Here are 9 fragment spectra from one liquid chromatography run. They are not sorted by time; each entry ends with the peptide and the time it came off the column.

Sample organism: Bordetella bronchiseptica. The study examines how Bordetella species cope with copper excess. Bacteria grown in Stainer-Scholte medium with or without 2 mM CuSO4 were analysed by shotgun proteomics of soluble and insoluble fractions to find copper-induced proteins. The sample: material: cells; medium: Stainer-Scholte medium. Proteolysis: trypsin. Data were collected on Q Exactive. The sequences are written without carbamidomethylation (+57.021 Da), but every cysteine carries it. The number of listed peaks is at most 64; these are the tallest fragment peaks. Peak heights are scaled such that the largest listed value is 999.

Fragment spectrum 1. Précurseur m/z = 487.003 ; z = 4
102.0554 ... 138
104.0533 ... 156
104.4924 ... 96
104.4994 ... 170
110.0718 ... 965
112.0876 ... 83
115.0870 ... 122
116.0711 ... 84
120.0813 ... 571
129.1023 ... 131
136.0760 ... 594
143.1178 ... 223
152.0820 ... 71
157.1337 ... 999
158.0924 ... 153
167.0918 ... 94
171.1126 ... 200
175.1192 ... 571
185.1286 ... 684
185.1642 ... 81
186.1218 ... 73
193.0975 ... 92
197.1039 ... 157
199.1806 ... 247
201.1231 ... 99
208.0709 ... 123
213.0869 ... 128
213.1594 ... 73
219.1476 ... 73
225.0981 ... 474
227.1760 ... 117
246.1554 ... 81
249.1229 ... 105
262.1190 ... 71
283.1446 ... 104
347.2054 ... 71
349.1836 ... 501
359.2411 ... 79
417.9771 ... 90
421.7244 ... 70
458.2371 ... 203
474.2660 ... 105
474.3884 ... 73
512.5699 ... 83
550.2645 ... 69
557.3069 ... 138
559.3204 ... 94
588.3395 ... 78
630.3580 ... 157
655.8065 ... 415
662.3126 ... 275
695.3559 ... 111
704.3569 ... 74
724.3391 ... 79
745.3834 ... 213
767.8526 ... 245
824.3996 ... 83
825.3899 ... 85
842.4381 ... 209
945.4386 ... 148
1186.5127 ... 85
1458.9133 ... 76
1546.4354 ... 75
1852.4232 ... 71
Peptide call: IALLSHSNFGSRPTDSSR
Confidence: high, 99%
Other contenders: none
Peak assignments:
- a2, 157.1337
- imm. H, 110.0718
- b2, 185.1286
- imm. F, 120.0813
- y1, 175.1192
- y3, 349.1836
- internal SH, 225.0981
- y12++, 655.8065
- y6, 662.3126
- internal LL-CO, 199.1806
- y14++, 767.8526
- internal SH-CO, 197.1039
- y1-NH3, 158.0924
- y9-NH3, 945.4386
- internal LL, 227.1760
- internal LS, 201.1231
- y15++, 824.3996
- imm. R-NH3, 112.0876
- y13++, 724.3391
- internal NF, 262.1190
Eluted at 94.7 min

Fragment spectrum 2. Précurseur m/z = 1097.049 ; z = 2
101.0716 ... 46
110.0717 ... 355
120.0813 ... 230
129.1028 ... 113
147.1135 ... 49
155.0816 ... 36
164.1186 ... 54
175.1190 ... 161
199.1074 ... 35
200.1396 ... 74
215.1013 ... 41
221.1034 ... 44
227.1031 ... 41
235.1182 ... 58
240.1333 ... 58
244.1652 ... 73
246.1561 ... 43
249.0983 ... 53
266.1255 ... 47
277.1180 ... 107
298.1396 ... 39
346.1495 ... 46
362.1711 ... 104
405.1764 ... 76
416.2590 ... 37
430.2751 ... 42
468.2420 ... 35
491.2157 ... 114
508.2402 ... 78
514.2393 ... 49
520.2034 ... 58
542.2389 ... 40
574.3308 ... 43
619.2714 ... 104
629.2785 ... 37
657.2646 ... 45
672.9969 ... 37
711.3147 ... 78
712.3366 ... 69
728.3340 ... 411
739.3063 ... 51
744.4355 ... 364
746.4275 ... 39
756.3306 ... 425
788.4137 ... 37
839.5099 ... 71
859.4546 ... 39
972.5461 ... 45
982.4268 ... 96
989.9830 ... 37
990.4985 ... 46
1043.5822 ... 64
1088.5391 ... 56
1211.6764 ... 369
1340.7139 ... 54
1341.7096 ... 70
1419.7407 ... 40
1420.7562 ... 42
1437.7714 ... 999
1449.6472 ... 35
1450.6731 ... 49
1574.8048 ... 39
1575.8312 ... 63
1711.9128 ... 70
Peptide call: VDFEQHPEPAALDGISAAVAR
Confidence: high, 99%
Other contenders: none
Peak assignments:
- y15, 1437.7714
- b6, 756.3306
- a6, 728.3340
- y13, 1211.6764
- y8, 744.4355
- imm. H, 110.0717
- imm. F, 120.0813
- y1, 175.1190
- b4, 491.2157
- internal FE, 277.1180
- b3, 362.1711
- b5, 619.2714
- b8, 982.4268
- internal FEQ, 405.1764
- y14 isotope, 1341.7096
- y11, 1043.5822
- internal PAA, 240.1333
- internal HP, 235.1182
- internal DFEQ, 520.2034
- parent-NH3++, 1088.5391
- y14, 1340.7139
- b6-NH3, 739.3063
- internal QH, 266.1255
- imm. Q, 101.0716
- y10, 972.5461
- y2, 246.1561
- y6, 574.3308
- internal PE, 227.1031
- b2, 215.1013
- internal FEQH, 542.2389
- internal EPA, 298.1396
- y9, 859.4546
- y4, 416.2590
- internal PAALD, 468.2420
- internal PE-CO, 199.1074
Eluted at 179.3 min

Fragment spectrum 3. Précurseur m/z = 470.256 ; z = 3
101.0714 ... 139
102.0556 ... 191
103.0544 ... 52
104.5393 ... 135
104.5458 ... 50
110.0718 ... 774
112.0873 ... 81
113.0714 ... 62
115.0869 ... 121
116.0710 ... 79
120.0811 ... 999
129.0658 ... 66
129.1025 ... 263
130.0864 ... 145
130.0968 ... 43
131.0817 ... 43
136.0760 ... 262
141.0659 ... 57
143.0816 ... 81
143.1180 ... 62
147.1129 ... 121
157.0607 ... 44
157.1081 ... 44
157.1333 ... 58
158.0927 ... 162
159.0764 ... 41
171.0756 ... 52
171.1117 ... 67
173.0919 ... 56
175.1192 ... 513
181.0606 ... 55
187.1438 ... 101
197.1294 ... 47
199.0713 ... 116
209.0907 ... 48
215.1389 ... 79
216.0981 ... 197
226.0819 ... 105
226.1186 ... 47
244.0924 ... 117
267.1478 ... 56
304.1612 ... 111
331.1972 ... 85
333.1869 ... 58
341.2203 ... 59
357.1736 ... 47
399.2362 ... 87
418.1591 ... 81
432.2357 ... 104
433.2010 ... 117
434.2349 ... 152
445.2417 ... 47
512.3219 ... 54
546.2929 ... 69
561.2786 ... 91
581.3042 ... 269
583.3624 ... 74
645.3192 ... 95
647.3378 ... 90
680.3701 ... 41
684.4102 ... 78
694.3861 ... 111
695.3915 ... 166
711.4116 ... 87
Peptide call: RLELAQHEWAR
Confidence: fairly high, 90%
Other contenders: none
Peak assignments:
- imm. H, 110.0718
- y1, 175.1192
- imm. E, 102.0556
- y1-NH3, 158.0927
- imm. Q, 101.0714
- b6-NH3, 694.3861
- y3, 432.2357
- y4, 561.2786
- b6, 711.4116
- b3, 399.2362
- imm. R-NH3, 112.0873
- b5, 583.3624
- b4, 512.3219
- y1-H2O, 157.1081
Eluted at 76.6 min

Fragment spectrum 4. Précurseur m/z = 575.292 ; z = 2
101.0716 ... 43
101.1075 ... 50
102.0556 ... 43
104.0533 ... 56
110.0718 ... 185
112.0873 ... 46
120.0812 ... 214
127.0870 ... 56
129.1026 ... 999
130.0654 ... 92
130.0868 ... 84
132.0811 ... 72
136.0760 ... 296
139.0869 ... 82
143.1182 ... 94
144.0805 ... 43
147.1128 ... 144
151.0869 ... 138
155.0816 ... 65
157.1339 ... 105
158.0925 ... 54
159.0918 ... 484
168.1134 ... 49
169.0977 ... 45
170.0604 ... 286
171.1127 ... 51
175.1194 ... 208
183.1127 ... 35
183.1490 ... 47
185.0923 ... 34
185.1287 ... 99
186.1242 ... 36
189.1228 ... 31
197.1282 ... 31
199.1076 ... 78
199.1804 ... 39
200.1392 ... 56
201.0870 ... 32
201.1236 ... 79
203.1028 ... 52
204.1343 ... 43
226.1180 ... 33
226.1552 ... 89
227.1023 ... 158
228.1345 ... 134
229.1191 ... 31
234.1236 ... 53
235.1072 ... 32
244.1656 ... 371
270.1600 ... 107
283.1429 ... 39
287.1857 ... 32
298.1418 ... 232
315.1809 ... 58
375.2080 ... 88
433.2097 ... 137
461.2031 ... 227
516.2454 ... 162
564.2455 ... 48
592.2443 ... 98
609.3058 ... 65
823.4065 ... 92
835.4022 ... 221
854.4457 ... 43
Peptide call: KWPEAYMPK
Confidence: high, 99%
Other contenders: none
Peak assignments:
- y1-H2O, 129.1026
- imm. W, 159.0918
- y2, 244.1656
- imm. Y, 136.0760
- internal PEA, 298.1418
- internal PEAY, 461.2031
- y7, 835.4022
- y1, 147.1128
- internal PEAYM, 592.2443
- y2-H2O, 226.1552
- y3, 375.2080
- y1-NH3, 130.0868
- y5, 609.3058
- b2, 315.1809
- imm. M, 104.0533
- a1, 101.1075
- imm. E, 102.0556
- a2, 287.1857
Eluted at 98.1 min

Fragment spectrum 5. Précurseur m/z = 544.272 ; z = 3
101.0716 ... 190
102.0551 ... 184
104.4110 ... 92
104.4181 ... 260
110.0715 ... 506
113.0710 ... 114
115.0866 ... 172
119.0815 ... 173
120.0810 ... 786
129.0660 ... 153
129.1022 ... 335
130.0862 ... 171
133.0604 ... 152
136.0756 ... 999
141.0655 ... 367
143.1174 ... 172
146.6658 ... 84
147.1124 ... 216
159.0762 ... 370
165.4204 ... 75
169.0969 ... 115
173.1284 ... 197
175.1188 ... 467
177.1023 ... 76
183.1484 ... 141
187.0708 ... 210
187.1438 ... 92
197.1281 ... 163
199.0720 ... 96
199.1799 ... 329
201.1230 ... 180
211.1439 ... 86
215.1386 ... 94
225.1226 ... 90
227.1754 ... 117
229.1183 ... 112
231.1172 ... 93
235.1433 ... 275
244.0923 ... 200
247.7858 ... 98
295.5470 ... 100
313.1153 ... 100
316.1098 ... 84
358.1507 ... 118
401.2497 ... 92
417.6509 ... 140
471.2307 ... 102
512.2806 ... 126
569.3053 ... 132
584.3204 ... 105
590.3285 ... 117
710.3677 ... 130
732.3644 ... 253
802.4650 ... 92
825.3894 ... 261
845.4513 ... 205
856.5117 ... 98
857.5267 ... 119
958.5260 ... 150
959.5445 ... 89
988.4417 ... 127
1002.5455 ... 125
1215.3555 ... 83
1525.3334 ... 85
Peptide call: ADNGDTVLLYGHLDK
Confidence: high, 99%
Other contenders: none
Peak assignments:
- imm. Y, 136.0756
- imm. H, 110.0715
- a2, 159.0762
- y1-H2O, 129.1022
- y6, 732.3644
- y1, 147.1124
- b2, 187.0708
- y7, 845.4513
- y1-NH3, 130.0862
- y8, 958.5260
- y5, 569.3053
- y4, 512.2806
- internal YGH, 358.1507
- internal LYGH, 471.2307
Eluted at 131.3 min

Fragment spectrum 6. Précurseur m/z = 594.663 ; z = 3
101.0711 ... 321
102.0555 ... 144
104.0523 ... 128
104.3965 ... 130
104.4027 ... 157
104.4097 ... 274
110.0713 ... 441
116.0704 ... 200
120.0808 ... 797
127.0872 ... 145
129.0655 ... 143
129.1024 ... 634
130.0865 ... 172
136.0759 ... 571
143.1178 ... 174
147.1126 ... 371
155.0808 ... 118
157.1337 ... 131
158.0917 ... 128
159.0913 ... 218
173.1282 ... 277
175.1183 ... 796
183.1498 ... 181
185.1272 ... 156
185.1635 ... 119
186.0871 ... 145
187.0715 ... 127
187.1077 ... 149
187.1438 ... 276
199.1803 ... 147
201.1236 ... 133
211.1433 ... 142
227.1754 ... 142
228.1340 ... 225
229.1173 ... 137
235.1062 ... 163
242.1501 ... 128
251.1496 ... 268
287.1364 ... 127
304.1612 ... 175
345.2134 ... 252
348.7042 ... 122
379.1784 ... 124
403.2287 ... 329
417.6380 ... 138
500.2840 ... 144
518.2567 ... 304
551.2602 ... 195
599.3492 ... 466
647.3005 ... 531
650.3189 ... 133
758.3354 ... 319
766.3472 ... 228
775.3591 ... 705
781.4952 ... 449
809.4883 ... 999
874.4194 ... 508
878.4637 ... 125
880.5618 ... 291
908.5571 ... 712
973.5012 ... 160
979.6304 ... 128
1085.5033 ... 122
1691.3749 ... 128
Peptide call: TLRVEPLVVQEDVER
Confidence: high, 99%
Other contenders: none
Peak assignments:
- b7, 809.4883
- y1, 175.1183
- b8, 908.5571
- y6, 775.3591
- y5, 647.3005
- y7, 874.4194
- b5, 599.3492
- a7, 781.4952
- y3, 403.2287
- imm. Q, 101.0711
- y6-NH3, 758.3354
- y4, 518.2567
- a8, 880.5618
- a2, 187.1438
- y2, 304.1612
- y8, 973.5012
- imm. E, 102.0555
- y1-NH3, 158.0917
- y2-NH3, 287.1364
- y6-H2O++, 379.1784
- b6++, 348.7042
Eluted at 143.6 min

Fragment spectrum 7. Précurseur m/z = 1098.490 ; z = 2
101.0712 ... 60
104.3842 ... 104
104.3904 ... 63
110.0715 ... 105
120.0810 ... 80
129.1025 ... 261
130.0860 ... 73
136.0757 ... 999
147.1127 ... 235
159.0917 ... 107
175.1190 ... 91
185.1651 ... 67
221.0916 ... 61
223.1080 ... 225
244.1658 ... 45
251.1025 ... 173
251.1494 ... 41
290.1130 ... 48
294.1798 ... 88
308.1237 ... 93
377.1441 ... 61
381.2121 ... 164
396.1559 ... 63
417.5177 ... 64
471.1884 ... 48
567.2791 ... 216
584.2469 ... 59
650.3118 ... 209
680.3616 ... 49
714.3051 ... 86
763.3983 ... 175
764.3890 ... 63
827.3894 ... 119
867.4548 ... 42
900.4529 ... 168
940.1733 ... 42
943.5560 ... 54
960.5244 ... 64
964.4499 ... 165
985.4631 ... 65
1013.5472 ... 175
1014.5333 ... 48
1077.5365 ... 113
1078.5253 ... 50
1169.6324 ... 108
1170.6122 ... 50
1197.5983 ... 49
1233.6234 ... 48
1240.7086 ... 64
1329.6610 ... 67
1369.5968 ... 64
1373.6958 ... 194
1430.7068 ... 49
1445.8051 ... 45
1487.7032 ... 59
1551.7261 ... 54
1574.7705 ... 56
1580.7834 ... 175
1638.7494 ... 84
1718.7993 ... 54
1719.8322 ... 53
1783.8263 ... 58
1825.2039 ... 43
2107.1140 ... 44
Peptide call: YSYGSSGTCGVLHLM[+15.9949]GESFK
Confidence: high, 99%
Other contenders: none
Peak assignments:
- imm. Y, 136.0757
- y1-H2O, 129.1025
- y1, 147.1127
- a2, 223.1080
- y5, 567.2791
- y6-CH4SO, 650.3118
- y7-CH4SO, 763.3983
- b2, 251.1025
- y8-CH4SO, 900.4529
- y8, 964.4499
- y3, 381.2121
- y7, 827.3894
- y9, 1077.5365
- y11-CH4SO, 1169.6324
- imm. H, 110.0715
- internal SYG, 308.1237
- y2, 294.1798
- y6, 714.3051
- y15, 1638.7494
- imm. F, 120.0810
- y1-NH3, 130.0860
- y12-CH4SO, 1329.6610
- b13, 1369.5968
- b3-H2O, 396.1559
- internal YG, 221.0916
- y14, 1551.7261
- y13-CH4SO, 1430.7068
- y11, 1233.6234
- b4, 471.1884
- internal SYG-H2O, 290.1130
- internal LH, 251.1494
Eluted at 143.3 min

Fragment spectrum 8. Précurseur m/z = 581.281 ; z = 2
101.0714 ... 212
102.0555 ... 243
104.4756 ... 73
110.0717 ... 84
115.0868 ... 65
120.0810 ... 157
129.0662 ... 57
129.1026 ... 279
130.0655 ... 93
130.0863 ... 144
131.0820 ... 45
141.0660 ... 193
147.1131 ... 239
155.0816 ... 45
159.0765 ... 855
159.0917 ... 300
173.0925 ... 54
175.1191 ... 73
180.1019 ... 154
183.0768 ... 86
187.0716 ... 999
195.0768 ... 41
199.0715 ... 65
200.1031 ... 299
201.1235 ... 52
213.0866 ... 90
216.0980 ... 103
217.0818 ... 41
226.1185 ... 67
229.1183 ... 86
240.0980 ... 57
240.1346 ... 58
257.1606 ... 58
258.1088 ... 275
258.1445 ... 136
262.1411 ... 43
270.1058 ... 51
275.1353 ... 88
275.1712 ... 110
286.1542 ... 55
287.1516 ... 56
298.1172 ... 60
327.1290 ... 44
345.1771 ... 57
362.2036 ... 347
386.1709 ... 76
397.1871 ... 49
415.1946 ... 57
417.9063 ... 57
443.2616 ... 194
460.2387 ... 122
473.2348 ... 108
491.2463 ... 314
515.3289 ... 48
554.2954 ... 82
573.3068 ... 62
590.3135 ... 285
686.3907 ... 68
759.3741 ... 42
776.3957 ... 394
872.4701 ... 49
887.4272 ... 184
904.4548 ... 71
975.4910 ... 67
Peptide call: DAAQWVESQK
Confidence: high, 99%
Other contenders: none
Peak assignments:
- b2, 187.0716
- a2, 159.0765
- y6, 776.3957
- y3, 362.2036
- y4, 491.2463
- imm. W, 159.0917
- internal AQ, 200.1031
- y5, 590.3135
- y1-H2O, 129.1026
- b3, 258.1088
- imm. E, 102.0555
- y1, 147.1131
- imm. Q, 101.0714
- y7-NH3, 887.4272
- y1-NH3, 130.0863
- y2-NH3, 258.1445
- y2, 275.1712
- y4-H2O, 473.2348
- internal SQ, 216.0980
- internal VE, 229.1183
- b4, 386.1709
- y7, 904.4548
- y8, 975.4910
- internal ES-H2O, 199.0715
- y2-H2O, 257.1606
- y3-NH3, 345.1771
- b3-H2O, 240.0980
- y5-NH3++, 287.1516
- internal WV, 286.1542
- internal VE-CO, 201.1235
- y6-NH3, 759.3741
- internal ES, 217.0818
Eluted at 101.7 min

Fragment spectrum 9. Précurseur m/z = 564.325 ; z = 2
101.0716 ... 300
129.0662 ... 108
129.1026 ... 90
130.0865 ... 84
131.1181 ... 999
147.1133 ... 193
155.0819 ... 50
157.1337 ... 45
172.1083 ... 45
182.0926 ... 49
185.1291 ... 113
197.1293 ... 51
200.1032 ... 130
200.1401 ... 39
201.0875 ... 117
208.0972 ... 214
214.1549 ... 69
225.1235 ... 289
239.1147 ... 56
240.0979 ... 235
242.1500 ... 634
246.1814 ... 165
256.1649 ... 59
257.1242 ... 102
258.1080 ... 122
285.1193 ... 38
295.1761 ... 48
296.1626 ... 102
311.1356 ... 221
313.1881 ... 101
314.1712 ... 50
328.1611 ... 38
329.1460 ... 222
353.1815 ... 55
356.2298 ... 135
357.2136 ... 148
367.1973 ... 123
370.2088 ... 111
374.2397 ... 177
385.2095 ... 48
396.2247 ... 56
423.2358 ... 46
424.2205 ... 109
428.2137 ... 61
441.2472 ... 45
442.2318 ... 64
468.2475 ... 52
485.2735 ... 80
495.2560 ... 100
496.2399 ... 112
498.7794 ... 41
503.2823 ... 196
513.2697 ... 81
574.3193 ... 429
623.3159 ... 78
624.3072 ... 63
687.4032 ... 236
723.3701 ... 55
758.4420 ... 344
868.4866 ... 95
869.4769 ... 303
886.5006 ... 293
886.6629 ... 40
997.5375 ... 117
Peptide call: LQQALAEQVK
Confidence: high, 99%
Other contenders: none
Peak assignments:
- b2, 242.1500
- y5, 574.3193
- y7, 758.4420
- y8-NH3, 869.4769
- imm. Q, 101.0716
- y8, 886.5006
- b2-NH3, 225.1235
- y6, 687.4032
- internal EQ-H2O, 240.0979
- internal AEQ, 329.1460
- internal AEQ-H2O, 311.1356
- y4, 503.2823
- y1, 147.1133
- y3, 374.2397
- y2, 246.1814
- y3-NH3, 357.2136
- y3-H2O, 356.2298
- internal QA, 200.1032
- internal EQ, 258.1080
- y9-NH3, 997.5375
- internal AE, 201.0875
- internal AL, 185.1291
- b3, 370.2088
- b4-NH3, 424.2205
- internal LAE-H2O, 296.1626
- internal QQ, 257.1242
- internal QAL, 313.1881
- y8-H2O, 868.4866
- y1-H2O, 129.1026
- y1-NH3, 130.0865
- y4-H2O, 485.2735
- a2, 214.1549
- internal LAEQ, 442.2318
- internal AEQV, 428.2137
- internal ALA, 256.1649
- b3-NH3, 353.1815
- internal LAE, 314.1712
- internal ALAE, 385.2095
- b4-H2O, 423.2358
- internal AL-CO, 157.1337
- b4, 441.2472
- internal QA-CO, 172.1083
- y9-H2O++, 498.7794
- internal QQA, 328.1611
Eluted at 73.5 min